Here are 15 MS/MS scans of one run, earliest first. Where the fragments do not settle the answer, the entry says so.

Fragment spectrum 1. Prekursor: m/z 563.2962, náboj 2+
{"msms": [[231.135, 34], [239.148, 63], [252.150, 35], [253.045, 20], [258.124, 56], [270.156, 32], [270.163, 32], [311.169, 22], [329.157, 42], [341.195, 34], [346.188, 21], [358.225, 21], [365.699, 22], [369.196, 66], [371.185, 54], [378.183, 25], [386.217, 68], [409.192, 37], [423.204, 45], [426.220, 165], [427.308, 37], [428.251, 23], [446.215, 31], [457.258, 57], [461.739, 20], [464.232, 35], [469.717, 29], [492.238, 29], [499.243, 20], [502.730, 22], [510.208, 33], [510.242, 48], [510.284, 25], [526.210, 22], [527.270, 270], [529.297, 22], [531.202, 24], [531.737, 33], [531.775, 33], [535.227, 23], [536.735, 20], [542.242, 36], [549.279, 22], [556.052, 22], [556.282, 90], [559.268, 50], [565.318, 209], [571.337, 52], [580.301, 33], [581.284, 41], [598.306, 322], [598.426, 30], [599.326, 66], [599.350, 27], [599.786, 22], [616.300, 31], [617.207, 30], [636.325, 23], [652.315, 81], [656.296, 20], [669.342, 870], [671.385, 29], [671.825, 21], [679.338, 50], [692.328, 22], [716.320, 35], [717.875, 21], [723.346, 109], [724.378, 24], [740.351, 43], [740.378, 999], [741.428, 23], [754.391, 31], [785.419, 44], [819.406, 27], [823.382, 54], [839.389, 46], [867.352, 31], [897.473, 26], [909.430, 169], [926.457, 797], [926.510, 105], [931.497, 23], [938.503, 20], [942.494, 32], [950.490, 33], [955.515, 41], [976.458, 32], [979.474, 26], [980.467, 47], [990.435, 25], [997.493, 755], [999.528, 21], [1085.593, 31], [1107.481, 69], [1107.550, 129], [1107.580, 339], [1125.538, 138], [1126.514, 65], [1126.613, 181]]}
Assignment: KAWAAATGGHR
Estimated probability: 99%
Alternative assignments: none
Marked peaks: 258.12 (internal AW); 358.23 (a(3)); 369.20 (y(3)); 386.22 (b(3)); 409.19 (y(4)-NH3); 426.22 (y(4)); 457.26 (b(4)); 499.24 (y(10)^2); 510.24 (y(5)-NH3); 510.28 (b(5)-H2O); 527.27 (y(5)); 571.34 (a(6)); 580.30 (y(6)-H2O); 581.28 (y(6)-NH3); 598.31 (y(6)); 599.33 (b(6)); 652.32 (y(7)-NH3); 669.34 (y(7)); 723.35 (y(8)-NH3); 740.38 (y(8)); 909.43 (y(9)-NH3); 926.46 (y(9)); 979.47 (y(10)-H2O); 980.47 (y(10)-NH3); 997.49 (y(10))

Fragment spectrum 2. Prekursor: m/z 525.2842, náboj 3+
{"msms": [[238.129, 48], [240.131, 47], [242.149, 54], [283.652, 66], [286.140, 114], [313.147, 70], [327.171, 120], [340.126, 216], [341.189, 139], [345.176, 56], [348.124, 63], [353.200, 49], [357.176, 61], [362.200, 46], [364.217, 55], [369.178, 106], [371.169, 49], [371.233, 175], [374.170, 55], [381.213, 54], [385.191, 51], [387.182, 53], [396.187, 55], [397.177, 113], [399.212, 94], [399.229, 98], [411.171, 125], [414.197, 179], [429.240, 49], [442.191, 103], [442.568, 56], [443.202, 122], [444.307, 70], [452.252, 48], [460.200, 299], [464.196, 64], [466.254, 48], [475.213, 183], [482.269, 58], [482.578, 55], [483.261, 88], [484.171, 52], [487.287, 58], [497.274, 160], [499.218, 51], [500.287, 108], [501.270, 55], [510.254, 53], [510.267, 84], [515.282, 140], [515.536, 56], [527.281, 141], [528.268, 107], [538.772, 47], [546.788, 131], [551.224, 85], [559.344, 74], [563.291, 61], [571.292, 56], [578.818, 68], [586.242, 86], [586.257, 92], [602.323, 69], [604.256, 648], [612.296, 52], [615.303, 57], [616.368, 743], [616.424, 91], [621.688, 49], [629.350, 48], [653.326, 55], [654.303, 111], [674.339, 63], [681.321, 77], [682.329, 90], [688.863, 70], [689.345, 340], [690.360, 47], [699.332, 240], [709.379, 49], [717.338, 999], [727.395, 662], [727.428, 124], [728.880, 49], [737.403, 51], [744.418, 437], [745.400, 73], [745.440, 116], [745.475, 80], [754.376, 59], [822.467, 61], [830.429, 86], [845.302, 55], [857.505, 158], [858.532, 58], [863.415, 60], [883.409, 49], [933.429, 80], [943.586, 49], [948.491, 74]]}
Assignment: DSKESGIIQGDLIAK
Estimated probability: 90%
Alternative assignments: none
Marked peaks: 286.14 (internal GDL); 313.15 (b(3)-H2O); 345.18 (internal SKE); 414.20 (internal IQGD); 442.19 (b(4)-H2O); 460.20 (b(4)); 559.34 (y(5)); 586.24 (b(6)-H2O); 604.26 (b(6)); 616.37 (y(6)); 689.35 (a(7)); 699.33 (b(7)-H2O); 717.34 (b(7)); 727.40 (y(7)-NH3); 744.42 (y(7)); 830.43 (b(8)); 857.51 (y(8))

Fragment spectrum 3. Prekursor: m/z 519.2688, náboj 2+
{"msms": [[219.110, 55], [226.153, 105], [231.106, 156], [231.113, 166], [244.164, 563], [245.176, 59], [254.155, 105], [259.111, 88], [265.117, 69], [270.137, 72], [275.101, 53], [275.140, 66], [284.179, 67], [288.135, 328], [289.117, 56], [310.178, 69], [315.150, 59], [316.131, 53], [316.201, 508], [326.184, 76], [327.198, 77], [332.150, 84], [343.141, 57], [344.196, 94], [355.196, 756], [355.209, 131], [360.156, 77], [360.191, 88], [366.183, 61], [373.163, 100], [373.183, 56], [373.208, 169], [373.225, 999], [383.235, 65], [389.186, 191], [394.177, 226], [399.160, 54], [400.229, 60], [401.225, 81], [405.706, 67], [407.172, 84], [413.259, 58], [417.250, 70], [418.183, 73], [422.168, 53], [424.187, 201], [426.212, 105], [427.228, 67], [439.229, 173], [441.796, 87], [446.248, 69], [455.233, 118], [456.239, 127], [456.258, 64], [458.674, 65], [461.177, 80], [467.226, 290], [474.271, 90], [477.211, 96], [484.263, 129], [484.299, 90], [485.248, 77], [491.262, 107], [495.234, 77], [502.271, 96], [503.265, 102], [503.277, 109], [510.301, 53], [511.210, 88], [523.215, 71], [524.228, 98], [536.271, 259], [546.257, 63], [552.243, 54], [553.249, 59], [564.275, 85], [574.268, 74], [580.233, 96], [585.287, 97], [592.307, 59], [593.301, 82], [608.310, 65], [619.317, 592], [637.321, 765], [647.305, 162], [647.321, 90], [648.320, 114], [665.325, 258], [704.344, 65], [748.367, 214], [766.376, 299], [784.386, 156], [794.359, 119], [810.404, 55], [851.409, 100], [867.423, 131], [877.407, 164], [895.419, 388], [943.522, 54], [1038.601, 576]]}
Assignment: GLT[-18.0106]FTYEPK
Estimated probability: 55%
Alternative assignments: GLTFT[-18.0106]YEPK (prob. 30%)
Localization is not certain.
Marked peaks (best match): 226.15 (a(3)); 244.16 (y(2)); 254.16 (b(3)); 326.18 (internal LT[-18.0106]F-H2O); 344.20 (internal LT[-18.0106]F); 355.20 (y(3)-H2O); 373.21 (y(3)); 373.23 (a(4)); 401.23 (b(4)); 474.27 (a(5)); 484.26 (b(5)-H2O); 502.27 (b(5)); 536.27 (y(4)); 619.32 (y(5)-H2O); 637.32 (y(5)); 647.32 (b(6)-H2O); 665.33 (b(6)); 766.38 (y(6)-H2O); 784.39 (y(6)); 794.36 (b(7)); 867.42 (y(7))

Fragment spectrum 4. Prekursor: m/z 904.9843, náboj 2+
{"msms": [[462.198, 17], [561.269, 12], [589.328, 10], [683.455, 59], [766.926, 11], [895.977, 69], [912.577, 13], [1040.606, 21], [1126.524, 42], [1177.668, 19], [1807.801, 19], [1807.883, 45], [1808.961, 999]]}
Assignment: EFNAVAHELDPIVAKR
Estimated probability: 90%
Alternative assignments: none
Marked peaks: 462.20 (b(4)); 561.27 (b(5)); 589.33 (y(10)^2); 683.46 (y(6)); 766.93 (y(14)^2); 895.98 (p-H2O^2); 1040.61 (y(9)); 1126.52 (b(10)); 1177.67 (y(10)); 1808.96 (p)

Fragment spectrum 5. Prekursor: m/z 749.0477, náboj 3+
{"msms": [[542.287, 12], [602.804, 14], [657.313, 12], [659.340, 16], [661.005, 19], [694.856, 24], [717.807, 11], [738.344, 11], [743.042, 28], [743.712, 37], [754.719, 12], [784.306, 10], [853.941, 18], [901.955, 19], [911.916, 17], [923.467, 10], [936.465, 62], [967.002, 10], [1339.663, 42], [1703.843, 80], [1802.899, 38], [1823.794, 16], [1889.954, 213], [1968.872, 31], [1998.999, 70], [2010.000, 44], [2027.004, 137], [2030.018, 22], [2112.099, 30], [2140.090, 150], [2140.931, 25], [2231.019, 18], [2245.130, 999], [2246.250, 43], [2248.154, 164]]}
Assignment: YRENRPGYPAIAISDVSHIS
Estimated probability: 90%
Alternative assignments: none
Marked peaks: 542.29 (y(5)); 602.80 (b(10)^2); 657.31 (y(6)); 659.34 (b(11)^2); 694.86 (b(12)^2); 743.04 (p-H2O^3); 901.96 (b(16)^2); 936.47 (b(17)-H2O^2); 1703.84 (b(15)); 1802.90 (b(16)); 1889.95 (b(17)); 1999.00 (a(18)); 2010.00 (b(18)-NH3); 2027.00 (b(18)); 2112.10 (a(19)); 2140.09 (b(19)); 2245.13 (p)

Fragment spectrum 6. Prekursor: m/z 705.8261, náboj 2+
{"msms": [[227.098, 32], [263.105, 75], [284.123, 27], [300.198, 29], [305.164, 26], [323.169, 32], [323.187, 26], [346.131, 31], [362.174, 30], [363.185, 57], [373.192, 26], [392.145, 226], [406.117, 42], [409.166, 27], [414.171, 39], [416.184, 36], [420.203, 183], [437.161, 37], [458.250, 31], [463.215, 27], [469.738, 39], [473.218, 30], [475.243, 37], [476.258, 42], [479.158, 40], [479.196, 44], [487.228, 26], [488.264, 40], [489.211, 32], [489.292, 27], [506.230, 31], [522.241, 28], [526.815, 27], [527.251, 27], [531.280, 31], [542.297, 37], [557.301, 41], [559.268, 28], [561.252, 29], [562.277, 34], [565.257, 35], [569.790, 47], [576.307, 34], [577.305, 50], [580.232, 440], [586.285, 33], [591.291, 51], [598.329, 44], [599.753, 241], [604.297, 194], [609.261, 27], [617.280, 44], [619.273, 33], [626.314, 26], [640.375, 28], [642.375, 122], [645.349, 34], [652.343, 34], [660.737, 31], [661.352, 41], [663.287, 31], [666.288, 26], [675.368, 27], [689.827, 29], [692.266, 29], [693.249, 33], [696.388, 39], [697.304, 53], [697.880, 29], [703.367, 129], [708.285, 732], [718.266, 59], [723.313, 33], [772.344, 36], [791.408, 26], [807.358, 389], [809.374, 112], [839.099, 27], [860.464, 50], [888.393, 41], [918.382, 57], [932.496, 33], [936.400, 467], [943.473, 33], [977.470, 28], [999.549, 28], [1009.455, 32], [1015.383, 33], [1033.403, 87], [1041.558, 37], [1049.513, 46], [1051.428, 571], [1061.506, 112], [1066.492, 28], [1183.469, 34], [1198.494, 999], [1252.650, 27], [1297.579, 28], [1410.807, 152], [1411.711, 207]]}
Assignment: LVFDEVQC[+57.0215]GMGR
Estimated probability: 99%
Alternative assignments: none
Marked peaks: 263.11 (internal FD); 346.13 (y(6)-NH3^2); 363.19 (y(3)); 392.15 (internal FDE); 406.12 (internal C[+57.0215]GMG); 420.20 (y(4)); 580.23 (y(5)); 586.29 (b(5)-H2O); 599.75 (y(10)^2); 604.30 (b(5)); 675.37 (a(6)); 697.30 (p-NH3^2); 703.37 (b(6)); 708.29 (y(6)); 807.36 (y(7)); 918.38 (y(8)-H2O); 936.40 (y(8)); 1033.40 (y(9)-H2O); 1051.43 (y(9)); 1198.49 (y(10)); 1297.58 (y(11))

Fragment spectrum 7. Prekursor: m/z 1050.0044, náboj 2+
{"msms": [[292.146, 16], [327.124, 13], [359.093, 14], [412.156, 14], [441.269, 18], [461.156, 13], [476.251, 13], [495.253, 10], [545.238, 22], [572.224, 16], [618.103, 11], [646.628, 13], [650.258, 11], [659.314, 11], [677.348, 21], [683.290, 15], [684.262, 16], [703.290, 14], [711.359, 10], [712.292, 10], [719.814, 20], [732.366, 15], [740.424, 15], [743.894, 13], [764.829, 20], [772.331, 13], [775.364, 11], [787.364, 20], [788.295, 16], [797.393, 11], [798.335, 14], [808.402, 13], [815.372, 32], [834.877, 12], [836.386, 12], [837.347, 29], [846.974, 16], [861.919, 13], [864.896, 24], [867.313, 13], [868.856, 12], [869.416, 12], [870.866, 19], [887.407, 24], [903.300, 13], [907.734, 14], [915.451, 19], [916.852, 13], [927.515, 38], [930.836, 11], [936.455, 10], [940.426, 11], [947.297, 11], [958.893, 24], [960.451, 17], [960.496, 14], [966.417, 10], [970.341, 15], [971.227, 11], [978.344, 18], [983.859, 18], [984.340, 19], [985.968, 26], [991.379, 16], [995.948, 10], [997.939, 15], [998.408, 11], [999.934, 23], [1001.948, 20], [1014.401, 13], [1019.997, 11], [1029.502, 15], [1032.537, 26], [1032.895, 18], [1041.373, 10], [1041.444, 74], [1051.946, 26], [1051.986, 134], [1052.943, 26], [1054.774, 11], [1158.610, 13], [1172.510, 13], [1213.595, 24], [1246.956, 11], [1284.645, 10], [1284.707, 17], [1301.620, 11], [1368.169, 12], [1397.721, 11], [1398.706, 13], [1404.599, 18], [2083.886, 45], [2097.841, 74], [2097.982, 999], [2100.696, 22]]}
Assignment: GAQN[+0.9840]GC[+57.0215]IIAGDNPDAALALEK
Estimated probability: 50%
Alternative assignments: none
Marked peaks: 798.34 (b(8)-NH3); 815.37 (b(8)); 927.52 (y(9)); 985.97 (y(19)^2); 1041.44 (b(11)-NH3); 1172.51 (b(12)); 1213.60 (y(12)); 1284.65 (y(13)); 1397.72 (y(14))

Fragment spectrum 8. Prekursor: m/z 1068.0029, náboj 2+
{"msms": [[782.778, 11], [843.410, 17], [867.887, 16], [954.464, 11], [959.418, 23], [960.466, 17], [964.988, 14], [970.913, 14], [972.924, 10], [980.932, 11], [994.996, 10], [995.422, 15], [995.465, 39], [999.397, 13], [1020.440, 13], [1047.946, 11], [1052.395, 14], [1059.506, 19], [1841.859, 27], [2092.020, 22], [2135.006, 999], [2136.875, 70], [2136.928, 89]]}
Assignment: VDEIATDVDKTPHAWYFQ
Estimated probability: 45%
Alternative assignments: none
Marked peaks: 843.41 (b(8)); 1059.51 (p-NH3^2); 1841.86 (b(16)); 2135.01 (p)

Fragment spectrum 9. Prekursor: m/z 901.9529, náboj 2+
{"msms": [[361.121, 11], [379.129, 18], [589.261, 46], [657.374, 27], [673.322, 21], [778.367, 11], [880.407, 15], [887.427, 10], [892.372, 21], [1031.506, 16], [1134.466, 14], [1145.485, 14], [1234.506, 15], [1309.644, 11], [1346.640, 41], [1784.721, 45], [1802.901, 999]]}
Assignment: REEFGGELIDGGPWLK
Estimated probability: 60%
Alternative assignments: none
Marked peaks: 657.37 (y(6)); 1031.51 (b(9)); 1802.90 (p)

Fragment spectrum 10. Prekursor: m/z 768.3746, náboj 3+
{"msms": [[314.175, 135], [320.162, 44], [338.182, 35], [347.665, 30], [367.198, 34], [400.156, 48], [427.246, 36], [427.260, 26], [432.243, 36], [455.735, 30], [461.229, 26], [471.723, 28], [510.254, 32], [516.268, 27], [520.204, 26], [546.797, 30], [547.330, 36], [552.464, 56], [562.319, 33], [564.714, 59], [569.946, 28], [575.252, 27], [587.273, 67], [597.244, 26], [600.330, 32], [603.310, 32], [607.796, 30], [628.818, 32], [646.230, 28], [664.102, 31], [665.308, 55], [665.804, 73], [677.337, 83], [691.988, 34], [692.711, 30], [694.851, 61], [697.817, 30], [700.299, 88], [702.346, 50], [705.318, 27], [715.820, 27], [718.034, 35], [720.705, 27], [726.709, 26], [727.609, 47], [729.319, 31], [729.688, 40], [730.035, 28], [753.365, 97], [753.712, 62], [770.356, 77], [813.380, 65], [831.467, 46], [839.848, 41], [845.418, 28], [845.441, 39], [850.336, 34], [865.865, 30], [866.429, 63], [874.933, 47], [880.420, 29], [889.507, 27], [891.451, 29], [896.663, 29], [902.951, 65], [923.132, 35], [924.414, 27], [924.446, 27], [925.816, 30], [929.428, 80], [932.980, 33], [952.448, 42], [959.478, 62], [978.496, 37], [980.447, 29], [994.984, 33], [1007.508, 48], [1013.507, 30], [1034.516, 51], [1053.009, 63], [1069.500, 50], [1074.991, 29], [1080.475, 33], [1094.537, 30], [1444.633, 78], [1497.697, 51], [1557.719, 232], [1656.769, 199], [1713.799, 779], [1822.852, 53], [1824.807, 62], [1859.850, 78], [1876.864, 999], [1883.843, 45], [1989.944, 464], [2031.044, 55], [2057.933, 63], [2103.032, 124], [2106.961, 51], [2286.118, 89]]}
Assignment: AELLYGVIDNSDFYRN[+0.9840]DVAK
Estimated probability: 95%
Alternative assignments: none
Marked peaks: 314.18 (b(3)); 320.16 (internal YGV); 427.26 (b(4)); 432.24 (y(4)); 665.31 (y(11)^2); 665.80 (y(11)^2 13C); 770.36 (y(13)-H2O^2); 866.43 (y(7)); 1013.51 (y(8)); 1444.63 (y(12)); 1557.72 (y(13)); 1656.77 (y(14)); 1713.80 (y(15)); 1859.85 (y(16)-NH3); 1876.86 (y(16)); 1989.94 (y(17)); 2103.03 (y(18))

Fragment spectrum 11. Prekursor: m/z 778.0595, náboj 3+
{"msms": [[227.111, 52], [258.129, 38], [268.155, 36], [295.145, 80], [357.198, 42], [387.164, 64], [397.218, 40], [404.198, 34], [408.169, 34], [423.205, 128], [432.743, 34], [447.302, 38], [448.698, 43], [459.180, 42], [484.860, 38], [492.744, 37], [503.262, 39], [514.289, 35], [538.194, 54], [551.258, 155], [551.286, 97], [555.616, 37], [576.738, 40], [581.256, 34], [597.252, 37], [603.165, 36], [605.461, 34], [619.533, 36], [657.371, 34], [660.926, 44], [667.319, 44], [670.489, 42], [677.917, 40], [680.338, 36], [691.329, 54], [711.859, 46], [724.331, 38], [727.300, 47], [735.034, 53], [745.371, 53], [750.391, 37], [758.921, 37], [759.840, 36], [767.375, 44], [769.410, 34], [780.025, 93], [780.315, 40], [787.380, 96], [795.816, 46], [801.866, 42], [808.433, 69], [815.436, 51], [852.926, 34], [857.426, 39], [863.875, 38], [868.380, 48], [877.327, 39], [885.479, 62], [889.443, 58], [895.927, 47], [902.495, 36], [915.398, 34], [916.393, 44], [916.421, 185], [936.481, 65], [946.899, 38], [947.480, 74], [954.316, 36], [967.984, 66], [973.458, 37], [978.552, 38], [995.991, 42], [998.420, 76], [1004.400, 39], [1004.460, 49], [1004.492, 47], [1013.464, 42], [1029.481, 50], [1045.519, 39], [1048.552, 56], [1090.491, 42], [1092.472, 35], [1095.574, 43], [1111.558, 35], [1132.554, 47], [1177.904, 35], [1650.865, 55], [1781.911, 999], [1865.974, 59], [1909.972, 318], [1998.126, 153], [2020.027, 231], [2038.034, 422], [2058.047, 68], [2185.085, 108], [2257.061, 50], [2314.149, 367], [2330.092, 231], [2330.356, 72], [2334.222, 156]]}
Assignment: FFQQPALRDVTIEEFNAVAH
Estimated probability: 90%
Alternative assignments: none
Marked peaks: 227.11 (y(2)); 295.15 (b(2)); 397.22 (y(4)); 423.21 (b(3)); 551.26 (b(4)); 787.38 (y(7)); 916.42 (y(8)); 1029.48 (y(9)); 1781.91 (y(16)); 1909.97 (y(17)); 2020.03 (y(18)-H2O); 2038.03 (y(18)); 2185.09 (y(19))

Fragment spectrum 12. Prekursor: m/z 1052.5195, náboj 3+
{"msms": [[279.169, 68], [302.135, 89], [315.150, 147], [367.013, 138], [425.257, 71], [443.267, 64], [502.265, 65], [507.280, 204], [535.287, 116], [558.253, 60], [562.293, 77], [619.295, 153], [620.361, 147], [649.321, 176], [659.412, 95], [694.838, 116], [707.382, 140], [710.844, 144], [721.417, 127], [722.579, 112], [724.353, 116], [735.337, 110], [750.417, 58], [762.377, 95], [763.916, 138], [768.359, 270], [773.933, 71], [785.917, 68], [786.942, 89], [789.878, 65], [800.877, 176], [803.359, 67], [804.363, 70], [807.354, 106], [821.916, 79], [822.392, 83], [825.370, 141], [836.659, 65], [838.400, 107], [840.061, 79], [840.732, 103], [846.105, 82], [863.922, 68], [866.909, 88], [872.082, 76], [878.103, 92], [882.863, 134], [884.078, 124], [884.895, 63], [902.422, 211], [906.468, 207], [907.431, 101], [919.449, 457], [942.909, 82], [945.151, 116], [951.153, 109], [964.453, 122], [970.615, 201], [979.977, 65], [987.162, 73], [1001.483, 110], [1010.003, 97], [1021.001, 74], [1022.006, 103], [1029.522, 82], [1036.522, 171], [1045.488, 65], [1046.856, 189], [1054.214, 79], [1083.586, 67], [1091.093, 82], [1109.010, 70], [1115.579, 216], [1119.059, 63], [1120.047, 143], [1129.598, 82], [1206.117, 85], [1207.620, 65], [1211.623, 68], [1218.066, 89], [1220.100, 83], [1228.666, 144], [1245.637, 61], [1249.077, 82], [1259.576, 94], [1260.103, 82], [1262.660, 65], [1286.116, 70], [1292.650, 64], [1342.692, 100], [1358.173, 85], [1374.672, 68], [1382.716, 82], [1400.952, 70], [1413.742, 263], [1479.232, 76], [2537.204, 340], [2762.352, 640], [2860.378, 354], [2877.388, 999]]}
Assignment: LATEFSGNVPVLNAGDGSNQHPTQTLLDLF
Estimated probability: 90%
Alternative assignments: none
Marked peaks: 279.17 (y(2)); 302.14 (internal ATE); 507.28 (y(4)); 562.29 (b(5)); 620.36 (y(5)); 649.32 (b(6)); 721.42 (y(6)); 803.36 (b(8)-NH3); 902.42 (b(9)-NH3); 907.43 (y(17)^2); 919.45 (b(9)); 964.45 (y(18)^2); 1021.00 (y(19)^2); 1046.86 (p-NH3^3); 1115.58 (b(11)); 1119.06 (y(21)^2); 1211.62 (b(12)-NH3); 1218.07 (b(24)^2); 1228.67 (b(12)); 1245.64 (y(24)-NH3^2); 1260.10 (b(25)-NH3^2); 1342.69 (b(13)); 1413.74 (b(14)); 2762.35 (b(27)); 2860.38 (b(28)-NH3); 2877.39 (b(28))

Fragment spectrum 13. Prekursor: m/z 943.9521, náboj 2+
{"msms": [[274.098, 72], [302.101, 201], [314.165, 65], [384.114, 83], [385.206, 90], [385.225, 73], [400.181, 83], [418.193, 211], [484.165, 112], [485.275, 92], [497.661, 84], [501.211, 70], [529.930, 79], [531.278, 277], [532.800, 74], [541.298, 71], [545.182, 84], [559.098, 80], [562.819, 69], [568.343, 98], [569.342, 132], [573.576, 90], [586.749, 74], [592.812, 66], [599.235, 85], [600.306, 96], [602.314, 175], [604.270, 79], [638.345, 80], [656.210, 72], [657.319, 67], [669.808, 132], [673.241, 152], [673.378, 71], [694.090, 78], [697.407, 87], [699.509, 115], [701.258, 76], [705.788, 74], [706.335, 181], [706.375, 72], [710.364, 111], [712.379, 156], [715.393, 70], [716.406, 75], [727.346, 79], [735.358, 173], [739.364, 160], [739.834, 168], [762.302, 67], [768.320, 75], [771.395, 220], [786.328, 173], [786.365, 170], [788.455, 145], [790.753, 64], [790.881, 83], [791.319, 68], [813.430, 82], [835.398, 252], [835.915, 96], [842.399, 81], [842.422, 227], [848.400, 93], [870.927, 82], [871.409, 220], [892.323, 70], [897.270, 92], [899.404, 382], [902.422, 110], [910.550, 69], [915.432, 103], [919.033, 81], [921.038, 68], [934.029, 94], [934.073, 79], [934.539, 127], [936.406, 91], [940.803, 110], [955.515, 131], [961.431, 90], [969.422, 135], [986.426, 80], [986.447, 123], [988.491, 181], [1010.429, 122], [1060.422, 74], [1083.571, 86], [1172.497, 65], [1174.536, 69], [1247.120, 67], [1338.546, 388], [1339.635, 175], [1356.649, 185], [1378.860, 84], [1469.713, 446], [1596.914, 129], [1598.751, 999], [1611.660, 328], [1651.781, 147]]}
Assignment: GDEAGDQLLSDALALEAAGA
Estimated probability: 99%
Alternative assignments: none
Marked peaks: 274.10 (a(3)); 302.10 (b(3)); 385.21 (internal ALEA); 400.18 (y(5)-H2O); 418.19 (y(5)); 531.28 (y(6)); 545.18 (b(6)); 602.31 (y(7)); 656.21 (b(7)-NH3); 673.24 (b(7)); 715.39 (y(8)); 768.32 (b(8)-H2O); 786.33 (b(8)); 871.41 (a(9)); 899.40 (b(9)); 969.42 (b(10)-NH3); 986.45 (b(10)); 988.49 (y(11)); 1083.57 (y(12)-H2O); 1172.50 (b(12)); 1356.65 (b(14)); 1469.71 (b(15)); 1598.75 (b(16)); 1651.78 (b(17)-H2O)

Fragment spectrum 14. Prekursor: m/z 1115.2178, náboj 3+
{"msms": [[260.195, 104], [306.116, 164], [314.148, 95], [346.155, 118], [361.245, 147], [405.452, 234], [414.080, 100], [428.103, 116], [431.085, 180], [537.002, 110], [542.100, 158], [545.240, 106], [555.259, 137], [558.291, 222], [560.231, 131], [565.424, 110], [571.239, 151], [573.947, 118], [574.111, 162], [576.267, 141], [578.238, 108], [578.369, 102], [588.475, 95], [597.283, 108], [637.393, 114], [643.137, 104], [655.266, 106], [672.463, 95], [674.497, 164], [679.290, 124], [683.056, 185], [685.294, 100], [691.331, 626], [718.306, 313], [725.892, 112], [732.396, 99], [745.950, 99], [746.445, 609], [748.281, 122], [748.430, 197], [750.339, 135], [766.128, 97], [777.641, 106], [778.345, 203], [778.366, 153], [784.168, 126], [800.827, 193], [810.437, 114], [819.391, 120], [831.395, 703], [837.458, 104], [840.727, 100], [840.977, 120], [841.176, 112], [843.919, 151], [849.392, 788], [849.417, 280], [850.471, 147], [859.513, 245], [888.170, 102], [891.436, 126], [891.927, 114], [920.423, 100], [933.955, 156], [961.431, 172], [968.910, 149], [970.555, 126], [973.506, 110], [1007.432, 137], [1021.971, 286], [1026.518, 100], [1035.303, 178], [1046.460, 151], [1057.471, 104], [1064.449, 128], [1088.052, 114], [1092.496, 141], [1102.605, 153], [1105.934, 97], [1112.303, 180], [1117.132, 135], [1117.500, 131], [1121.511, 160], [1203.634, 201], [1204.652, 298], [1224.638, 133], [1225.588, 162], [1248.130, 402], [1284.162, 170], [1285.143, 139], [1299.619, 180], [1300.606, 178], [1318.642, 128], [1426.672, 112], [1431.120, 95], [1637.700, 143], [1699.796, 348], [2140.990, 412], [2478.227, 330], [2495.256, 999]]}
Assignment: AYVDELSAPYLEDAEIDFVTDQLGSQLTLK
Estimated probability: 90%
Alternative assignments: none
Marked peaks: 260.20 (y(2)); 361.25 (y(3)); 560.23 (b(5)-H2O); 578.24 (b(5)); 691.33 (b(6)); 746.45 (y(7)); 778.37 (b(7)); 831.40 (b(8)-H2O); 849.39 (b(8)); 859.51 (y(8)); 970.56 (y(9)-NH3); 1102.61 (y(10)); 1203.63 (y(11)); 1248.13 (y(22)^2); 1318.64 (y(24)-NH3^2); 2140.99 (b(19)); 2478.23 (y(22)-NH3); 2495.26 (y(22))

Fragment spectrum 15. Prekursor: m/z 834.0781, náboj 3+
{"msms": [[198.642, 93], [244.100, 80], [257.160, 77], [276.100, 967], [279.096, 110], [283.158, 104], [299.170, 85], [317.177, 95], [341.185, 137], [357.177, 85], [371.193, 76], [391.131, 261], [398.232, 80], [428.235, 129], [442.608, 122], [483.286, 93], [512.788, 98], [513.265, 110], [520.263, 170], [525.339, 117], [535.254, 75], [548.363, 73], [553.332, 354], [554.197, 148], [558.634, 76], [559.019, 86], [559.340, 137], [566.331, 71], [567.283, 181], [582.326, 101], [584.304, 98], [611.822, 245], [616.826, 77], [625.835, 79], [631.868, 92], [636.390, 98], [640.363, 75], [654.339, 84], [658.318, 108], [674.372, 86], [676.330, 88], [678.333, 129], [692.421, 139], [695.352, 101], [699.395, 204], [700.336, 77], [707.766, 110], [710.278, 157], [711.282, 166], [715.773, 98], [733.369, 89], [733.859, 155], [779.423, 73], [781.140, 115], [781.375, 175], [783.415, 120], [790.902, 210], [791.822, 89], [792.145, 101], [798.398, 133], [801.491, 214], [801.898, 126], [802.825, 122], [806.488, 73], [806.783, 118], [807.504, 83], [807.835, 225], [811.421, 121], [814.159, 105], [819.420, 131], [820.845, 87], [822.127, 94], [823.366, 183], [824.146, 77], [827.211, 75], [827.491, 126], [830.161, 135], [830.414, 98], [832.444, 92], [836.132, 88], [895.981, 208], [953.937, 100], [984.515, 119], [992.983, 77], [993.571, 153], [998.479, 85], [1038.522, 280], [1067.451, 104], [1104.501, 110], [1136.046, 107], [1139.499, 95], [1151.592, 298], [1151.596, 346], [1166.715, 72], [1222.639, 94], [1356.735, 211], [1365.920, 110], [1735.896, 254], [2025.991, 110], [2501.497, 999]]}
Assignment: IVPAATPETLQEIADQLGVYDPC[+57.0215]
Estimated probability: 90%
Alternative assignments: none
Marked peaks: 276.10 (y(2)); 391.13 (y(3)); 525.34 (a(6)); 553.33 (b(6)); 554.20 (y(4)); 710.28 (y(6)); 779.42 (b(8)); 823.37 (y(7)); 993.57 (b(10))

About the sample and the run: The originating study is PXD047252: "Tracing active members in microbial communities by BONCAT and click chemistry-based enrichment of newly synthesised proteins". Species listed for the study: Saccharomyces cerevisiae and Escherichia coli str. K-12 substr. W3110. Sample details: extract: newly synthesised protein eluate (amino acid-blocked streptavidin beads). Protease used: trypsin. Data acquired on Bruker Daltonics timsTOF series.